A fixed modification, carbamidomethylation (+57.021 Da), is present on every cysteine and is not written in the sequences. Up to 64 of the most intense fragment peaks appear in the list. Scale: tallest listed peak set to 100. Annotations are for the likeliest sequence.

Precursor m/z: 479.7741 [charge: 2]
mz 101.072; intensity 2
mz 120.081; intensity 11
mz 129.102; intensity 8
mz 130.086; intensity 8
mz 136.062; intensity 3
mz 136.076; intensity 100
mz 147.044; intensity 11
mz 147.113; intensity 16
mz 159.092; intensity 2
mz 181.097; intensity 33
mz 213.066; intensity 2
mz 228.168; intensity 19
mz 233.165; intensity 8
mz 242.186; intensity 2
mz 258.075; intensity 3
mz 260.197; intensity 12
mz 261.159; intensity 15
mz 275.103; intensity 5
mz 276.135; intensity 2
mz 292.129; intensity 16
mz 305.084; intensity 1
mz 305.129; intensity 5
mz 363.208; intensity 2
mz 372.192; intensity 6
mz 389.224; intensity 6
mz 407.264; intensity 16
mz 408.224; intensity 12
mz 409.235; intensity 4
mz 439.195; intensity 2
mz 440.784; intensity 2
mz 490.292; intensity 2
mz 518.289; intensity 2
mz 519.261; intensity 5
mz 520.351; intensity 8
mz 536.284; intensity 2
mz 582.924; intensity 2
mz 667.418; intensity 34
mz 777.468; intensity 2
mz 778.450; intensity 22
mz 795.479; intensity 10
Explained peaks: 136.076 immonium Y; 667.418 y5; 778.450 y6-17; 147.113 y1; 292.129 b2; 407.264 y3; 261.159 internal-FL; 260.197 y2; 120.081 immonium F; 795.479 y6; 233.165 internal-FL-28; 130.086 y1-17; 520.351 y4; 129.102 y1-18; 275.103 b2-17; 439.195 b3; 242.186 y2-18; 536.284 internal-QFLF; 276.135 internal-QF; 101.072 immonium Q
Plausible peptides:
* YQFLFLK | 0.99
Modified residues: none; Elemental formula: C50H71N9O10; Calculated monoisotopic mass: 957.5324 Da; Precursor mass error: +1.3 ppm; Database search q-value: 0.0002

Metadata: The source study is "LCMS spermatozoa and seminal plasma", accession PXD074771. Species: Equus caballus. Sample details: material: spermatozoa (semen pellet). Proteolytic enzyme: trypsin. Measured on Q Exactive HF (HCD).